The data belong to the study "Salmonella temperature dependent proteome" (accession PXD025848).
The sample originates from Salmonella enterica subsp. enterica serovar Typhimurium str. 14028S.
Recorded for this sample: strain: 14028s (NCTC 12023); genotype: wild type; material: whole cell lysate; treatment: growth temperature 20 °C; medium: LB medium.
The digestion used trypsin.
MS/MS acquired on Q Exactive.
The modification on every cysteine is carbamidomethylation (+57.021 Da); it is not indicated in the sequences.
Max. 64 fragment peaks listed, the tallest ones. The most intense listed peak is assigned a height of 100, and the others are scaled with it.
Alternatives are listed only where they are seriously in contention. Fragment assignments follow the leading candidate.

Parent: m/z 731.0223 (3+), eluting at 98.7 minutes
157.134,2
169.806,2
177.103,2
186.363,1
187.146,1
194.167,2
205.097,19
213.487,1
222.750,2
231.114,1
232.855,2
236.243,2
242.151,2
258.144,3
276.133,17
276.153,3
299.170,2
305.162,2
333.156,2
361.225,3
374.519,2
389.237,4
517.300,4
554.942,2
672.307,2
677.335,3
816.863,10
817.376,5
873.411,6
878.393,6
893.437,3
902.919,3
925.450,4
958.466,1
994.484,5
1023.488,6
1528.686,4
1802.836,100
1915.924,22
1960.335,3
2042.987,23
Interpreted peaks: a2 (177.10); b2 (205.10); int GAI (242.15); y2-H2O (258.14); b3 (276.13); y2 (276.15); int GAIG (299.17); y3 (389.24); y5 (517.30); y6 (677.34); y14²⁺ (816.86); y15²⁺ (873.41); y8 (925.45); b18²⁺ (958.47); b17 (1802.84); b18 (1915.92)
Potential peptides:
1. FGAIGIGSREYDTFCGAIEK 90%
PTMs: only the fixed ones | Molecular formula: C97H147N25O31S | Intensity explained: 70% | Backbone bonds with an ion: 9 of 19 | Neutral mass: 2190.045 Da